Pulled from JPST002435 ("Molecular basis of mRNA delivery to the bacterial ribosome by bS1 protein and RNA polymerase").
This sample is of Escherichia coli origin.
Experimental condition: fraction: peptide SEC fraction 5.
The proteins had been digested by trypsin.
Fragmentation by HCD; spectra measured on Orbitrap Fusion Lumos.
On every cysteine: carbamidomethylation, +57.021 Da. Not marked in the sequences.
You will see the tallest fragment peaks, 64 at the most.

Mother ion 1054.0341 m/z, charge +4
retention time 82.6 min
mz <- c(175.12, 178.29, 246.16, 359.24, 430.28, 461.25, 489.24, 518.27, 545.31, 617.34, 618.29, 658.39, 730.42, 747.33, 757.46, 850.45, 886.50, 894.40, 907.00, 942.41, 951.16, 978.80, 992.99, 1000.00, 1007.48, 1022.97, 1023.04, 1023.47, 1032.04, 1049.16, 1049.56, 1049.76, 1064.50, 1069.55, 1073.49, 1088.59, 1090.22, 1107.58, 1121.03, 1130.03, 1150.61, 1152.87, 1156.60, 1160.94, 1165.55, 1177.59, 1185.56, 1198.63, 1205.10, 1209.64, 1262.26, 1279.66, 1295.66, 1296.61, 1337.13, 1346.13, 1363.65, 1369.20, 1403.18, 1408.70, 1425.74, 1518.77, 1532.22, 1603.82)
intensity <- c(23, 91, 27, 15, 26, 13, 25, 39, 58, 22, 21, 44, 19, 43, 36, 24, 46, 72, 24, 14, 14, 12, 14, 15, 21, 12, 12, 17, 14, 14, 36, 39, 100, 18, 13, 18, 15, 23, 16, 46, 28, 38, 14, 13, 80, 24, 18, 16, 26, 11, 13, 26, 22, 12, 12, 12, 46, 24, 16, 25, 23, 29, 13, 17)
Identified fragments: 1064.50: y9; 894.40: y7; 1363.65: y12; 747.33: y6; 1518.77: b28^2+; 489.24: y4; 1177.59: y10; 907.00: b17^2+; 850.45: b16^2+; 1369.20: b25^2+; 175.12: y1; 1425.74: b26^2+; 1295.66: b24^2+; 618.29: y5; 1007.48: y8; 1069.55: b30^3+; 1088.59: b20^2+; 1603.82: b30^2+; 1198.63: b12; 1032.04: b19^2+; 1023.04: b19-H2O^2+; 1209.64: b22^2+
First choice: GSVAVLIKDEEGKEMILSYLNQGDFIGELGLFEEGQER
Conf.: probable, 90%
Alternatives: none in contention
PTMs: none | Precursor mass error: +3.2 ppm | Share of listed intensity explained: 37% | Bond coverage: 17 of 37 | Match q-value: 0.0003 | Organism: Escherichia coli | Neutral mass: 4212.107 Da